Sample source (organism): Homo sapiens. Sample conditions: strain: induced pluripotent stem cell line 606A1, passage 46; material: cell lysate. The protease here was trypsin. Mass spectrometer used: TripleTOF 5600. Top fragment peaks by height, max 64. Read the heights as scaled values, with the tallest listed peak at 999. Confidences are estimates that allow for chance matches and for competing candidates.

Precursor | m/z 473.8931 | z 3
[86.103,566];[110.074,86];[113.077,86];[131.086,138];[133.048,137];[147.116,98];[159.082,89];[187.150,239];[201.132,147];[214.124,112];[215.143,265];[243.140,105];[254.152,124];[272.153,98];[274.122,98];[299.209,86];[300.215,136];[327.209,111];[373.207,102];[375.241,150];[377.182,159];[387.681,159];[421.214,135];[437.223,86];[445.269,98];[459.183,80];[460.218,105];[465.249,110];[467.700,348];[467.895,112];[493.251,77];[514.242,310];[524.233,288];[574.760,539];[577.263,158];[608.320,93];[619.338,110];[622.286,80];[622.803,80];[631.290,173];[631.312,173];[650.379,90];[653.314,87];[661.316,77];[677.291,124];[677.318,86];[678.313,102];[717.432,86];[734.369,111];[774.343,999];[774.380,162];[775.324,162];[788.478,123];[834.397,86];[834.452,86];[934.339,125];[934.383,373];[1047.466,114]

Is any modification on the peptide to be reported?
Yes, this peptide carries carbamidomethylation on C6.

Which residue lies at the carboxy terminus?
Arginine, i.e. R.

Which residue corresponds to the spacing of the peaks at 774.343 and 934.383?
A gap of 160.040 fits cysteine (C) with carbamidomethylation, residue mass 160.031.

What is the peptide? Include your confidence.
GTLTLC[Carbamidomethyl]PYHSDR (0.99)

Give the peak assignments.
[(254.152, "b(3)-18"), (274.122, "int LC[Carbamidomethyl]"), (373.207, "b(4)"), (377.182, "y(3)"), (387.681, "y(6)^2+"), (459.183, "y(7)-17^2+"), (467.700, "y(7)^2+"), (467.895, "precursor-18^3+"), (514.242, "y(4)"), (524.233, "y(8)^2+"), (574.760, "y(9)^2+"), (631.312, "y(10)^2+"), (677.291, "y(5)"), (774.343, "y(6)"), (934.383, "y(7)"), (1047.466, "y(8)")]

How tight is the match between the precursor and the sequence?
The error is -2.7 ppm relative to the theoretical m/z of 473.8944.

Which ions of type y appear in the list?
y3, y4, y5, y6, y7, y8, y9 and y10.